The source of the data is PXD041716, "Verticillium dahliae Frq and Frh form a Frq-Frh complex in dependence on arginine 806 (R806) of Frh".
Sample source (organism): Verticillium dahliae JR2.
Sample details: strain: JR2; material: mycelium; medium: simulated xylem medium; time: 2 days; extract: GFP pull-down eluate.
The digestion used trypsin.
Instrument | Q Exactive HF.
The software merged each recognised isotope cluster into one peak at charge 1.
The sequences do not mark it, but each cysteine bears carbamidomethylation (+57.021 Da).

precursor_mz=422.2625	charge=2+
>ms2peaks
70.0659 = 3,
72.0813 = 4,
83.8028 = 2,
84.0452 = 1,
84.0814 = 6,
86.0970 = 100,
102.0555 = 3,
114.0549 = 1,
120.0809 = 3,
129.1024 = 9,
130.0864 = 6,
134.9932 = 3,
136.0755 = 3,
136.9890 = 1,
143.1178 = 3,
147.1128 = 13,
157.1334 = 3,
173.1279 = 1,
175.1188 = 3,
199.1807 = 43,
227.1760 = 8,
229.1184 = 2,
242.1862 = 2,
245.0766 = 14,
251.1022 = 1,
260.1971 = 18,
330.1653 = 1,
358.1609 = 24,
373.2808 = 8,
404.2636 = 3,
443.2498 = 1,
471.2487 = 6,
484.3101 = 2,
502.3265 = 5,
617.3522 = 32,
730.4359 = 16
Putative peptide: LLDELLK (prob. 99%)
Molecular formula: C39H70N8O12 | Calculated monoisotopic mass: 842.5113 Da | Mass error: -1.0 ppm | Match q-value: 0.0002 | Protein: Transaldolase (BJF96_g5255, A0A444RSW9) | Species: Verticillium dahliae | Specificity: one end was not made by the enzyme
Ion assignments:
Imm-E-H2O 84.0452
Imm-K-NH3 84.0814
Imm-L/I 86.0970
Imm-E 102.0555
y1-H2O 129.1024
y1-NH3 130.0864
y1 147.1128
a2 199.1807
b2 227.1760
internal LD 229.1184
y2-H2O 242.1862
internal DE 245.0766
y2 260.1971
internal LDE 358.1609
y3 373.2808
a4 443.2498
b4 471.2487
y4-H2O 484.3101
y4 502.3265
y5 617.3522
y6 730.4359